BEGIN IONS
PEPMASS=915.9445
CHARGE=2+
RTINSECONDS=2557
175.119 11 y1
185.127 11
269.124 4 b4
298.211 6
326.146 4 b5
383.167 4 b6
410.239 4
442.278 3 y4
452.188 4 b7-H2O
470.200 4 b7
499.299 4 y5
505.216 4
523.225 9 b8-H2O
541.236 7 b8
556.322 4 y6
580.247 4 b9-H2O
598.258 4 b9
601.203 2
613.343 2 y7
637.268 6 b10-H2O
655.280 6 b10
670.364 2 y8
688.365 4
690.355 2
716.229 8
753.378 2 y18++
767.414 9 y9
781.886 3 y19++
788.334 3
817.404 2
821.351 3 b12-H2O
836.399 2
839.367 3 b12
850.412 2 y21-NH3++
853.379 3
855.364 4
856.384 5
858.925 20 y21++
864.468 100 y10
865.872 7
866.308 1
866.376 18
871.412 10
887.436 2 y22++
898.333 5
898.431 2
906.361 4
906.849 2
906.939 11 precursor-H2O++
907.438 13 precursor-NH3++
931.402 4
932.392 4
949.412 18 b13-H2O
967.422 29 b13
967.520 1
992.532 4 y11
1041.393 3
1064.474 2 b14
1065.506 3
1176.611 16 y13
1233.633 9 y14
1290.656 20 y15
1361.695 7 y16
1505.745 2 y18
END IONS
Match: GGPGGGSAGGPSQPPGGGGPGIR (very high, 99%)
Molecular formula: C75H119N27O27
Matched intensity: 74%
Source protein: Far upstream element-binding protein 2 (KHSRP, Q92945)
Measured neutral mass: 1829.874 Da
Order taken from the database: P3-G4, P11-S12, P20-I22

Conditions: The sample material stems from Homo sapiens. Recorded for this sample: material: cells; strain: 143B.TK- and its rho0 derivative (mixed); method: SILAC labelling, Q Exactive; silac mix: rho0 cells versus parental 143B.TK- cells. Note that fragmentation was by HCD.